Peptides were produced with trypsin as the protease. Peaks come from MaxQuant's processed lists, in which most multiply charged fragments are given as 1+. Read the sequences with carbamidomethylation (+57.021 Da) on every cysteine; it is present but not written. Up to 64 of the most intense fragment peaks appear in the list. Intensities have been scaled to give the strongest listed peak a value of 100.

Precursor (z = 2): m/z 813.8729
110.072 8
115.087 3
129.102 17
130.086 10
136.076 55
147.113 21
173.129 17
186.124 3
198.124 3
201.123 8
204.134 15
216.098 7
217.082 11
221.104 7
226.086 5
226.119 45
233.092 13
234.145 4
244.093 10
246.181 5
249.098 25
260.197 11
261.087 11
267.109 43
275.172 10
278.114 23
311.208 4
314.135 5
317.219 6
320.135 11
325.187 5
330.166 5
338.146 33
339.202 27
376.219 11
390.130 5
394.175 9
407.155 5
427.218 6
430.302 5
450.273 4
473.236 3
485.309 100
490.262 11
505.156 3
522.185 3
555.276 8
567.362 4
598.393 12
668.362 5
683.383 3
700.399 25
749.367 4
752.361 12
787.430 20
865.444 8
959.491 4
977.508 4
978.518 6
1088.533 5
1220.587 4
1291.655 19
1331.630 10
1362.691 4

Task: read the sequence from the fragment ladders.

Precursor m/z 813.8729, charge 2+, neutral mass 1625.731 Da.

y-ion ladder, read starting at the C-terminus, from H2O plus a proton (19.018):
y1 147.113: +128.095 = K
y2 204.134: +57.021 = G
y3 275.172: +71.038 = A
y4 376.219: +101.047 = T
y5 490.262: +114.043 = N
y7 700.399: +210.137 = possibly L/I + P (order not shown)
y8 787.430: +87.031 = S
y9 977.508: +190.078 = W(+3.99)
y11 1220.587: +243.079 = possibly D + Q, or E + N (order not shown)
Gap from the last y ion to MH+: 406.15 = an open gap

b ladder (N-terminus first), start = proton (1.007):
b2 278.114: +277.107 = possibly N + Y (order not shown)
b3 407.155: +129.041 = E
b4 522.185: +115.030 = D

From b 522.185, y 977.508 and the neutral mass: 128.05 = Q

That gives <277.107>EDQW[+3.9949]S<210.137>NTAGK; these steps do not settle the rest.

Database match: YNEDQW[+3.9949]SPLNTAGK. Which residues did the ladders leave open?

YN weighs 277.106, for the gap of 277.107.
PL weighs 210.137, for the gap of 210.137.
Calculated mass 1625.732 Da; observed 1625.731 Da.

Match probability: 90%
Fragment matches:
147.113 y1
204.134 y2
275.172 y3
376.219 y4
490.262 y5
700.399 y7
787.430 y8
977.508 y9
1220.587 y11
278.114 b2
407.155 b3
522.185 b4
129.102 y1-H2O
130.086 y1-NH3
186.124 y2-H2O
473.236 y5-NH3
959.491 y9-H2O
1088.533 y10-NH3
1331.630 y12-H2O
261.087 b2-NH3
390.130 b3-NH3
505.156 b4-NH3
325.187 int PLN
136.076 immonium Y